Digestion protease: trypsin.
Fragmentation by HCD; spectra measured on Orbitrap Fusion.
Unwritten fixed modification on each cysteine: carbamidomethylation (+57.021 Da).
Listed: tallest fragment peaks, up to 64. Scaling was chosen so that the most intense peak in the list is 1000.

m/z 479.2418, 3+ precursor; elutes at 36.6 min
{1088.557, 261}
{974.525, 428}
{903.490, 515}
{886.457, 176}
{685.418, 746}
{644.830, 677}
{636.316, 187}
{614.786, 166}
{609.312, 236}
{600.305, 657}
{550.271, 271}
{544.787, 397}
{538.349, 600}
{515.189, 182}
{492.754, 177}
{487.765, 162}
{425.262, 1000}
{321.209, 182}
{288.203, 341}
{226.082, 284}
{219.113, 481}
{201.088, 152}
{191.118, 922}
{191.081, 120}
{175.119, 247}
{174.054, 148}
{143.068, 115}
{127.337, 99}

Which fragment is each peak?
y1 = 175.119 | a2 = 191.118 | internal AE = 201.088 | b2 = 219.113 | y2 = 288.203 | y3 = 425.262 | y7^2 = 487.765 | y4 = 538.349 | y8^2 = 544.787 | internal AW(+31.99)FI = 550.271 | y9-H2O^2 = 600.305 | y9^2 = 609.312 | y10-NH3^2 = 636.316 | y10^2 = 644.830 | y5 = 685.418 | y6-NH3 = 886.457 | y6 = 903.490 | y7 = 974.525 | y8 = 1088.557

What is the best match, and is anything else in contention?
1. FAENAW(+31.99)FIHLR (strong)